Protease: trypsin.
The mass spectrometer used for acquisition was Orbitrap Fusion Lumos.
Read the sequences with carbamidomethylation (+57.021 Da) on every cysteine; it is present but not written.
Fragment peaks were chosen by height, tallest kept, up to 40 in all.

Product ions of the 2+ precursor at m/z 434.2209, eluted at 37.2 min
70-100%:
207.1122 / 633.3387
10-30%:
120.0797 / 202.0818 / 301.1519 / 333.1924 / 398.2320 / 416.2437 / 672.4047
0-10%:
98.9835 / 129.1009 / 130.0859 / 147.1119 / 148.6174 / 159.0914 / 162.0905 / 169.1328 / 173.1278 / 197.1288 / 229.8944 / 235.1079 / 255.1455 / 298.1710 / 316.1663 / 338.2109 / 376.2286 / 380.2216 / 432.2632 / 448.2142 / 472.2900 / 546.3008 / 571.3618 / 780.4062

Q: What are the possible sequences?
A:
  SFSNVWK (99%)

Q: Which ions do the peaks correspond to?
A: a2 (207.1122), y5 (633.3387), y2 (333.1924), imm(F) (120.0797), int SNV (301.1519), int SN (202.0818), b2 (235.1079), imm(W) (159.0914), y3 (432.2632), y1 (147.1119), y6 (780.4062), y4 (546.3008), y1-NH3 (130.0859), y2-NH3 (316.1663), y1-H2O (129.1009)

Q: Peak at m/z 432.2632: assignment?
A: m/z 432.2632 is identified as y3, representing the last 3 residues (VWK), charge 1+.

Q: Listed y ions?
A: y1, y2, y3, y4, y5 and y6.

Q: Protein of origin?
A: Dihydrolipoamide acetyltransferase component of pyruvate dehydrogenase complex (Dbct, Q9VXY3), residues 444 to 450.

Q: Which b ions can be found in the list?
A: b2.